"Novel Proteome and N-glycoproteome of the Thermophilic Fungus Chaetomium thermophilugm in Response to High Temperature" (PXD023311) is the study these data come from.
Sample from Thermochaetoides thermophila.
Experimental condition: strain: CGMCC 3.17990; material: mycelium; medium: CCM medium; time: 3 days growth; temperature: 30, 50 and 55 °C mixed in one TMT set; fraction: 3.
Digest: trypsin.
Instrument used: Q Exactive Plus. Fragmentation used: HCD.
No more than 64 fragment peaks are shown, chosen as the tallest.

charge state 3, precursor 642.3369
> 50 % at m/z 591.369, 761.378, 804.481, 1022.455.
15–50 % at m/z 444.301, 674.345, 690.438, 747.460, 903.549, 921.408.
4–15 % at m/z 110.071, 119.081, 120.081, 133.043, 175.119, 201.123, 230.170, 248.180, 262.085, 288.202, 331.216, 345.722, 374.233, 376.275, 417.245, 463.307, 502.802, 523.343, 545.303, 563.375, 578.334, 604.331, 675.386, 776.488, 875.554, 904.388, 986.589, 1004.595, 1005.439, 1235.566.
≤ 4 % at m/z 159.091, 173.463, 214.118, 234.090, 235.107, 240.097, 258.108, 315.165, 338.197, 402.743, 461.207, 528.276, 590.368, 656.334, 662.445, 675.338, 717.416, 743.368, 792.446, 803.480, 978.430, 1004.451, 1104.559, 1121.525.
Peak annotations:
m/z 175.119: y1
m/z 288.202: y2
m/z 417.245: y3
m/z 545.303: y4
m/z 674.345: y5
m/z 761.378: y6
m/z 921.408: y7
m/z 461.207: y7^2+
m/z 1022.455: y8
m/z 1121.525: y9
m/z 1235.566: y11
m/z 331.216: b1
m/z 444.301: b2
m/z 591.369: b3
m/z 690.438: b4
m/z 747.460: b5
m/z 804.481: b6
m/z 903.549: b7
m/z 1004.595: b8
m/z 528.276: y4-NH3
m/z 656.334: y5-H2O
m/z 743.368: y6-H2O
m/z 904.388: y7-NH3
m/z 1004.451: y8-H2O
m/z 986.589: b8-H2O
m/z 563.375: a3
m/z 662.445: a4
m/z 776.488: a6
m/z 875.554: a7
m/z 201.123: internal VT
m/z 214.118: internal VGG
m/z 234.090: internal TC(+57.02)-CO
m/z 240.097: internal EQ-H2O
m/z 258.108: internal EQ
m/z 262.085: internal TC(+57.02)
m/z 315.165: internal GGVT
m/z 120.081: Imm-F
m/z 133.043: Imm-C(cam)
m/z 230.170: cleaved tag
Potential peptides: {"(+229.16)-TLFVGGVTC(+57.02)SEQELR": "99%"}
Mods: a TMT 6/10/11-plex tag on the N-terminus and carbamidomethylation on C9; Molecular formula: C80[13C]4H138N21[15N]O27S; Mass error: -2.0 ppm; Matched intensity: 83%; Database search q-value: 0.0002; From protein: RNA binding protein (CTHT_0008540, G0S030); Location: 516-530